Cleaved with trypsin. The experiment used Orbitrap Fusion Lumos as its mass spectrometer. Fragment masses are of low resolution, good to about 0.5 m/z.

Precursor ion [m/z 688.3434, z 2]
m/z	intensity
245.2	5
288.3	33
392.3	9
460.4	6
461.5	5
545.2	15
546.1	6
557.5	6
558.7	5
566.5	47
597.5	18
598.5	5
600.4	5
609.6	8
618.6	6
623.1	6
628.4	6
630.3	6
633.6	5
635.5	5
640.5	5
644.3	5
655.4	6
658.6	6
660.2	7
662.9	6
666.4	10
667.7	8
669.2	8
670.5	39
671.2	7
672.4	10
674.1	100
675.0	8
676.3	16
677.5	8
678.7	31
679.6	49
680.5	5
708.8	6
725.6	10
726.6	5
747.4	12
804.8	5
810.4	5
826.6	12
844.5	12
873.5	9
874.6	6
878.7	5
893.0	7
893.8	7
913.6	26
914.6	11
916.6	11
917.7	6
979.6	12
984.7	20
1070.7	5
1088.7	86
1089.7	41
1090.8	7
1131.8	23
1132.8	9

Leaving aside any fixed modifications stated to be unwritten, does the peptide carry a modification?
No modification to report.

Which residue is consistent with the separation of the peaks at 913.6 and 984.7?
That is a gap of 71.1, so it matches alanine (A) (residue mass 71.0).

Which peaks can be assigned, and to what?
{"288.3": "y_2+", "460.4": "y_4+", "597.5": "y_5+", "725.6": "y_6+", "826.6": "y_7+", "913.6": "y_8+", "984.7": "y_9+", "1131.8": "y_10+", "566.5": "y_10++", "623.1": "y_11++", "245.2": "b_2+", "392.3": "b_3+", "916.6": "b_8+", "1088.7": "b_10+", "545.2": "b_10++", "633.6": "b_6-H2O+", "1070.7": "b_10-H2O+", "679.6": "precursor-H2O++", "598.5": "y_5+ M+1", "726.6": "y_6+ M+1", "914.6": "y_8+ M+1", "917.7": "b_8+ M+1", "1089.7": "b_10+ M+1", "1132.8": "y_10+ M+1"}

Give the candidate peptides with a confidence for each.
MIFASTQHGDLR - 99%

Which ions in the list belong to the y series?
y2, y4, y5, y6, y7, y8, y9, y10 and y11.

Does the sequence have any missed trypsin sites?
No missed cleavages.